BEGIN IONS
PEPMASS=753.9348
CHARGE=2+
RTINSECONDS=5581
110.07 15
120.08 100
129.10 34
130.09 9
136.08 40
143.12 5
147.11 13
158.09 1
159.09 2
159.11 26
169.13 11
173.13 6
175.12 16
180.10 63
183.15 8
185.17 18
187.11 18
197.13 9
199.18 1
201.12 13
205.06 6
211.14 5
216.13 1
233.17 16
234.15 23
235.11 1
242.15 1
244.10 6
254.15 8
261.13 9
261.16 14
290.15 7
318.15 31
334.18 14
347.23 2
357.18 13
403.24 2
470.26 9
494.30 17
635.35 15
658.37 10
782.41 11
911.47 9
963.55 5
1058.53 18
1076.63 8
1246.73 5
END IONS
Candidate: IM[+15.9949]GLLDQLIFLSK 99%
Mods: oxidation on M2 | Calculated monoisotopic mass: 1505.8527 Da | Precursor error: +1.5 ppm | Matched intensity: 45% | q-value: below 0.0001 | Protein's organism: Arabidopsis thaliana | Stretches of unproven order: I1-M2, D6-I9
Interpreted peaks: imm. F = 120.08; y1-H2O+ = 129.10; y1-NH3+ = 130.09; y1+ = 147.11; b2-CH4SO+ = 197.13; y2-H2O+ = 216.13; y2+ = 234.15; b3-CH4SO+ = 254.15; b2+ = 261.13; a3+ = 290.15; b3+ = 318.15; y3+ = 347.23; int. LDQ = 357.18; int. LLDQ = 470.26; y4+ = 494.30; y8+ = 963.55; y9+ = 1076.63; y11+ = 1246.73
Further peaks fit a co-eluting peptide: SVFLFEFPLYSR, 2+, precursor 752.89. Ions: y1+ = 175.12; b2+ = 187.11; b3+ = 334.18; y5+ = 635.35; y7+ = 911.47; y8+ = 1058.53

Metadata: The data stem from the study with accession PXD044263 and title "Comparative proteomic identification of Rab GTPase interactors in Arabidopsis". The specimen is from Arabidopsis thaliana. Experimental condition: strain: Col-0; material: roots; treatment: naphthyl acetic acid; dose: 5 µM; time: 3 days after treatment (17 days growth); medium: 0.3x Murashige and Skoog, 1% sucrose, liquid; extract: anti-GFP co-immunoprecipitation of crosslinked microsomes. enzyme=trypsin. Acquisition instrument: Q Exactive.